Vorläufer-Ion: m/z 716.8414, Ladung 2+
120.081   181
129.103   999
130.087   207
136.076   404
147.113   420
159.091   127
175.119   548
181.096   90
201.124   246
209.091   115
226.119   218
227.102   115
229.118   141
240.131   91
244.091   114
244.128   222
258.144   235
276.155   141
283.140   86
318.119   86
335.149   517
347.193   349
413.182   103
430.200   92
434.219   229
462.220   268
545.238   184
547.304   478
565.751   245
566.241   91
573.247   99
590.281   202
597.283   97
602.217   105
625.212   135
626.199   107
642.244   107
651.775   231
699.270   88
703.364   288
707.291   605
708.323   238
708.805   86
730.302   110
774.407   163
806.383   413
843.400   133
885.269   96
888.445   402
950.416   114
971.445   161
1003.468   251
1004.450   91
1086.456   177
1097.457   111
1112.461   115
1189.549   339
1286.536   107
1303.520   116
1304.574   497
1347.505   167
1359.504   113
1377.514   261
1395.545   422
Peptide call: KDWDNALQDAEK
Reliability: high
Could also be: none close
Monoisotopic mass: 1431.6630 Da | Precursor mass error: +3.6 ppm | Species: Sordaria macrospora | Order not fixed by the main ion series: none
Identified fragments:
mz,ion
129.103,y1-H2O
130.087,y1-NH3
147.113,y1
159.091,Imm-W
226.119,b2-H2O
227.102,b2-NH3
244.091,int QD
244.128,b2
258.144,y2-H2O
276.155,y2
347.193,y3
413.182,b3-NH3
462.220,y4
545.238,b4
573.247,y5-NH3
590.281,y5
642.244,b5-NH3
703.364,y6
708.323,p-NH3++
774.407,y7
843.400,b7
888.445,y8
971.445,b8
1003.468,y9
1189.549,y10
1304.574,y11

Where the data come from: Organism: Sordaria macrospora. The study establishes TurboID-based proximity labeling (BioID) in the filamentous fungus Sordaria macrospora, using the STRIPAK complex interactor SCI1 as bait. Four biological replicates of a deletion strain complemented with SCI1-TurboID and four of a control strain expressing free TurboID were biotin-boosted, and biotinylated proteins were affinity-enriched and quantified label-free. Recorded for this sample: material: mycelium; medium: Sordaria Westergaard's medium with 50 nM biotin and 40 mg/L arginine; time: 4 days growth; treatment: biotin boost 10 µM, 30 min; extract: biotin affinity purification (Strep-Tactin). The protease here was trypsin. Which instrument? Q Exactive HF. Processing: isotope clusters collapsed and converted to charge 1; other peaks left as measured.